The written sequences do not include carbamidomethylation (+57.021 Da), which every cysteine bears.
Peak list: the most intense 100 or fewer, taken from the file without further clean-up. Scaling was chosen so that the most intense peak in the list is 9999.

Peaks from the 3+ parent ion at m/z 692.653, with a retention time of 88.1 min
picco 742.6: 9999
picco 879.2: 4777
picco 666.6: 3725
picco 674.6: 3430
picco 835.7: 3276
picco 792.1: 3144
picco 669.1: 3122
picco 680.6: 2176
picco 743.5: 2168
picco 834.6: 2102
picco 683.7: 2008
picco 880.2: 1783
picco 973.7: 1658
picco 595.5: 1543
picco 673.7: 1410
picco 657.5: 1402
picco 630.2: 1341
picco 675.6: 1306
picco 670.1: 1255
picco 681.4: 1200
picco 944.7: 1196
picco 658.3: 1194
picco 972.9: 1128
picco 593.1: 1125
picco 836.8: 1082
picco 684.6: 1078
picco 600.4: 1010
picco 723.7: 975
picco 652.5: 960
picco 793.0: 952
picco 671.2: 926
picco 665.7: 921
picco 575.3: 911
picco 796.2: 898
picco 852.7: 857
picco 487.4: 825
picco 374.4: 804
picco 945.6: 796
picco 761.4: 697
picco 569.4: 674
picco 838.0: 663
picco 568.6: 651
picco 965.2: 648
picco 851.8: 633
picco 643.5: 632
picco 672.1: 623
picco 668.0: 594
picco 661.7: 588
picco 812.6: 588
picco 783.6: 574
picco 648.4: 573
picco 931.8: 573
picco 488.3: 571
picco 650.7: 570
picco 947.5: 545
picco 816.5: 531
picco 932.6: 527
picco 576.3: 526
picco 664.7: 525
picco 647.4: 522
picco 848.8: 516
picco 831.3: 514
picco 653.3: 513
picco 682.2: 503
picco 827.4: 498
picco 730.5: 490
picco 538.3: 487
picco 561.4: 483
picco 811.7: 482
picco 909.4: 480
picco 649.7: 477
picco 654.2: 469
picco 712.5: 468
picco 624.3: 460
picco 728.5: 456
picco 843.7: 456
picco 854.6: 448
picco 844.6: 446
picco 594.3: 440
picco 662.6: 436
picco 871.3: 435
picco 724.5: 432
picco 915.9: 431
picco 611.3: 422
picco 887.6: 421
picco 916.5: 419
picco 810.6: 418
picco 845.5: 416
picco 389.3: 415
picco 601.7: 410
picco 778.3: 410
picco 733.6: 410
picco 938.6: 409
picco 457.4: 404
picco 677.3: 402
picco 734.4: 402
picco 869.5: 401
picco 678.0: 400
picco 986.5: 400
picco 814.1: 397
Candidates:
- MGMSSVFFNKGENCIAAGR (very strong, 99%)
Modified residues: only the fixed ones
Formula: C87H138N26O27S3
Monoisotopic mass: 2074.9387 Da
Matched intensity: 35%
Neutral mass: 2074.937 Da
Residues the ladder does not order: N9-K10, G11-E12, A16-R19
Identified fragments: 374.4 -> y4; 487.4 -> y5; 647.4 -> y6; 761.4 -> y7; 947.5 -> y9; 595.5 -> y11²⁺; 669.1 -> y12²⁺; 742.6 -> y13²⁺; 792.1 -> y14²⁺; 835.7 -> y15²⁺; 879.2 -> y16²⁺; 944.7 -> y17²⁺; 972.9 -> y18²⁺; 593.1 -> b6; 575.3 -> b6-H2O; 630.2 -> y17³⁺ or y6-NH3

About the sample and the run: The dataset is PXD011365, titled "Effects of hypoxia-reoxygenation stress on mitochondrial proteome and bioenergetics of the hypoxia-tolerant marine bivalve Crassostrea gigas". Taxon: Magallana gigas. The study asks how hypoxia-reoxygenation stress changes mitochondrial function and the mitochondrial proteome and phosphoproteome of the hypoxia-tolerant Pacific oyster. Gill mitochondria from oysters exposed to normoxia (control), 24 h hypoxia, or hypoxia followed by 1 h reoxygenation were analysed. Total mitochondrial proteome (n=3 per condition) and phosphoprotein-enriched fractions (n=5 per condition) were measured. Sample details: material: gill mitochondria; extract: phosphoprotein-enriched mitochondrial proteins. The proteins were cleaved with trypsin. These are CID spectra. Fragment m/z values are accurate only to about 0.5.